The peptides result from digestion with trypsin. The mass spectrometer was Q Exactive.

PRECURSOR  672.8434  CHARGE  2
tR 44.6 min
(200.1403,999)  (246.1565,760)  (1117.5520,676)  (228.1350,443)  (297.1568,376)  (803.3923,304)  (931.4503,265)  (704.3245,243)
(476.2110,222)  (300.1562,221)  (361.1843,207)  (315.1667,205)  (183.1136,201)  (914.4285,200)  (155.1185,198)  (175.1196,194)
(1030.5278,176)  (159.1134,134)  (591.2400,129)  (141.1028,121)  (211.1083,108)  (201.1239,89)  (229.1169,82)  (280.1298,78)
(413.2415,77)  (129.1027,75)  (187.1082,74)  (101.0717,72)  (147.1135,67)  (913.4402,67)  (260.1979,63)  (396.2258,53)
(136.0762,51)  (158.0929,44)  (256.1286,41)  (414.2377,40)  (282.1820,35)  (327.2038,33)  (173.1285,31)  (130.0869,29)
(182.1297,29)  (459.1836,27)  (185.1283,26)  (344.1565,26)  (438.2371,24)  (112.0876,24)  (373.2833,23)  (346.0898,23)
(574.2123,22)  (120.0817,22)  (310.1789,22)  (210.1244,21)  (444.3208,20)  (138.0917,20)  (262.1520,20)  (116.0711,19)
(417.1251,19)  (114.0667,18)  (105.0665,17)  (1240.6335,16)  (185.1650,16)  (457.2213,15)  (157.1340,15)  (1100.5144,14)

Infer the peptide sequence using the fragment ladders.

Neutral mass 1343.672 Da (precursor m/z 672.8434, 2+).

Reading the y ions from the C-terminus, with water plus a proton (19.018) as the start:
y1 175.1196: +156.1018 = R
y2 246.1565: +71.0369 = A
y3 361.1843: +115.0278 = D
y4 476.2110: +115.0267 = D
y5 591.2400: +115.0290 = D
y6 704.3245: +113.0845 = L/I
y7 803.3923: +99.0678 = V
y8 931.4503: +128.0580 = Q
y9 1030.5278: +99.0775 = V
y10 1117.5520: +87.0242 = S
The gap from the last y ion to the whole peptide (MH+) is 227.13, which corresponds to a mass that would fit A + R, or L/I + N, or Q + V

Starting from a proton (1.007), the b series reads from the N-terminus:
b2 228.1350: +227.1277 = a mass that would fit A + R, or L/I + N, or Q + V
b3 315.1667: +87.0317 = S
b4 414.2377: +99.0710 = V

What the steps support is <227.1277>SVQVLDDDAR; they leave the rest open. Any L could be I.

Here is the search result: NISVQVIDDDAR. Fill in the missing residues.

NI weighs 227.127, for the gap of 227.1277.
Total: 1343.668 Da calculated, 1343.672 Da from the precursor.

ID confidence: very strong
Peak identities: 101.07 imm. Q, 112.09 imm. R-17, 158.09 y1-17, 159.11 int SV-28, 173.13 int IS-28, 175.12 y1, 183.11 int IS-18, 187.11 int SV, 200.14 a2, 201.12 int IS, 210.12 b2-18, 211.11 b2-17, 228.14 b2, 229.12 int ID, 246.16 y2, 297.16 b3-18, 315.17 b3, 327.20 int VQV, 344.16 y3-17, 346.09 int DDD, 361.18 y3, 396.23 b4-18, 414.24 b4, 417.13 int DDDA, 457.22 y8-18^2+, 459.18 y4-17, 476.21 y4, 574.21 y5-17, 591.24 y5, 704.32 y6, 803.39 y7, 913.44 y8-18, 914.43 y8-17, 931.45 y8, 1030.53 y9, 1117.55 y10